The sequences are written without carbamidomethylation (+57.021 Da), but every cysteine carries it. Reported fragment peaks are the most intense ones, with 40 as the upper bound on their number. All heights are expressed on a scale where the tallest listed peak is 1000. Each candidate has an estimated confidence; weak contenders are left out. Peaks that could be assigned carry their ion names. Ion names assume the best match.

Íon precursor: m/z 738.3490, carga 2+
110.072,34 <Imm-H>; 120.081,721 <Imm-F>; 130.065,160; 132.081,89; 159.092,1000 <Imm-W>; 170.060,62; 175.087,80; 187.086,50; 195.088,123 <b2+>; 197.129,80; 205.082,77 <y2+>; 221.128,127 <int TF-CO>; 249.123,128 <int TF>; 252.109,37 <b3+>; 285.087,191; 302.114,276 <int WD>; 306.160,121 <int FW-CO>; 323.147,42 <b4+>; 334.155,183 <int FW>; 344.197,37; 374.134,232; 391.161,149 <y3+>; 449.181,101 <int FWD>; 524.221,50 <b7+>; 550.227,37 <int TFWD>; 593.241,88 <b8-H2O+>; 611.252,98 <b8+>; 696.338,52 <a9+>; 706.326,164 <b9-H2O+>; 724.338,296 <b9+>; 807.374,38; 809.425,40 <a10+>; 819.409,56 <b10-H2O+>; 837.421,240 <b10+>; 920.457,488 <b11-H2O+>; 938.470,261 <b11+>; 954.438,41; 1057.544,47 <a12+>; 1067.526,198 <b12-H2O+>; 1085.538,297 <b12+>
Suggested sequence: GHGAGGSSILTFWDA (0.99)
Molecular formula: C66H94N18O21
Theoretical neutral mass: 1474.6841 Da
Mass error: -0.4 ppm
Cleavages seen: 10 of 14
Precursor neutral mass: 1474.683 Da
Peptide ends: one end was not made by the enzyme
Stretches of unproven order: G1-H2, G5-S7, D14-A15

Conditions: Organism: Mus musculus. Conditions of this sample: strain: NOD; material: pancreatic islets. The proteins had been digested by trypsin. MS used: timsTOF. Peaks come from MaxQuant's processed lists, in which most multiply charged fragments are given as 1+.